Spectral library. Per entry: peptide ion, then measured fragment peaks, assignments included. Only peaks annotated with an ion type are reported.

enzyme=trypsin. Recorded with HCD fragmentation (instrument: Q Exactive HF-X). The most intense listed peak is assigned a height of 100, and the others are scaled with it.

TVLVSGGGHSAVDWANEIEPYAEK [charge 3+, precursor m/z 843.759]
- 129.104/10% "y1-H2O"
- 136.078/17% "immonium Y"
- 147.115/18% "y1"
- 159.094/43% "immonium W"
- 173.131/100% "a2"
- 185.167/15% "int(VL-CO)"
- 201.126/90% "b2"
- 213.163/9% "int(VL)"
- 244.096/11% "int(NE)"
- 314.212/53% "b3"
- 347.197/13% "y3"
- 413.282/8% "b4"
- 461.210/12% "int(EPYA)"
- 607.318/75% "y5"
- 718.349/14% "y6-H2O"
- 736.362/27% "y6"
- 849.447/32% "y7"
- 978.492/14% "y8"
- 1050.478/10% "y20-NH3++"
- 1058.999/15% "y20++"
- 1065.585/10% "b12"
- 1092.534/31% "y9"
- 1108.535/15% "y21++"
- 1163.577/16% "y10"
- 1165.082/15% "y22++"
- 1180.614/26% "b13"
- 1464.692/8% "y12"
Confidence: high, 99%

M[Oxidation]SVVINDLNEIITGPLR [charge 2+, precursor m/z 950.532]
- 175.122/10% "y1"
- 207.083/6% "a2"
- 217.067/5% "b2-H2O"
- 228.138/4% "int(IN)"
- 235.078/50% "b2"
- 270.150/8% "b3-CH4SO"
- 286.181/5% "int(SVV)"
- 306.153/17% "a3"
- 316.137/15% "b3-H2O"
- 327.208/4% "int(VIN)"
- 334.148/100% "b3"
- 369.218/9% "b4-CH4SO"
- 385.261/10% "y3"
- 405.222/19% "a4"
- 415.207/4% "b4-H2O"
- 433.218/51% "b4"
- 442.285/27% "y4"
- 518.304/4% "a5"
- 528.291/6% "b5-H2O"
- 543.333/42% "y5"
- 546.304/11% "b5"
- 656.419/30% "y6"
- 769.505/16% "y7"
- 775.374/5% "b7"
- 898.545/11% "y8"
- 1012.590/23% "y9"
- 1125.680/22% "y10"
- 1337.718/7% "y12-NH3"
- 1354.751/69% "y12"
- 1467.836/55% "y13"
- 1566.904/28% "y14"
Confidence: high, 99%

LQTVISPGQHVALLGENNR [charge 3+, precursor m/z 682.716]
- 102.057/16% "immonium E"
- 175.122/61% "y1"
- 225.127/33% "b2-NH3"
- 242.153/87% "b2"
- 325.194/26% "b3-H2O"
- 326.175/48% "b3-NH3"
- 343.203/24% "b3"
- 424.259/16% "b4-H2O"
- 589.278/33% "y5"
- 702.881/100% "y13++"
- 746.398/63% "y14++"
- 802.940/36% "y15++"
- 803.443/39% "y15++ isotope"
- 886.485/45% "y8"
- 903.003/69% "y17++"
- 1122.616/19% "y10"
Confidence: high, 99%